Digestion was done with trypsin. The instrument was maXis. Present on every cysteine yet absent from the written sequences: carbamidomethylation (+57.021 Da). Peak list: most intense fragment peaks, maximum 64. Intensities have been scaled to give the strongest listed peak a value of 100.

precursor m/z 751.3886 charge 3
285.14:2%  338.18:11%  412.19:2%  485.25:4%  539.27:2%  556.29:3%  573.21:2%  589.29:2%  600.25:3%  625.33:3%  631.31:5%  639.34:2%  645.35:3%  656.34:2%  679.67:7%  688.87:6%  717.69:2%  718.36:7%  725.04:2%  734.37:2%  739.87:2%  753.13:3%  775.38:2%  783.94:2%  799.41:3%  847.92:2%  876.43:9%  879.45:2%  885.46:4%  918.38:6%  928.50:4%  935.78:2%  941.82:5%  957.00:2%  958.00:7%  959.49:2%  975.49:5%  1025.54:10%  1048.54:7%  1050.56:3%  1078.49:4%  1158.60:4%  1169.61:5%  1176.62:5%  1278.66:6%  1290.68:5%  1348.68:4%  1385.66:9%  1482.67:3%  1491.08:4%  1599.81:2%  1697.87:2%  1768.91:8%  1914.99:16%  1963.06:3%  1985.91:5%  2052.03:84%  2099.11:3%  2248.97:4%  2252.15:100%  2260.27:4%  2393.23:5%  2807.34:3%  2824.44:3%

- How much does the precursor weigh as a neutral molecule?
  Neutral mass: 2251.144 Da; formula: (m/z − 1.00728) × 3.

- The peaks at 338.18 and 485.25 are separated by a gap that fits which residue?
  A gap of 147.07 fits phenylalanine (F), residue mass 147.07.

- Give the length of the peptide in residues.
  22 residues long.

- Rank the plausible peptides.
  TVHFAVVITDGHVTGSPCGGIK
Match confidence: confident, 99%

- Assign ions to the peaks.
  718.36 = y7, 775.38 = y8, 876.43 = y9, 975.49 = y10, 1385.66 = y14, 799.41 = y16^2+, 1914.99 = y19, 958.00 = y19^2+, 2052.03 = y20, 338.18 = b3, 485.25 = b4, 556.29 = b5, 639.34 = b12^2+, 688.87 = b13^2+, 2252.15 = precursor

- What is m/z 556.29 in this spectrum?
  The ion b5 gives the peak at m/z 556.29; it corresponds to the first 5 residues (TVHFA), charge 1+.

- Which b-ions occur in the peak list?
  b3, b4, b5, b12 and b13.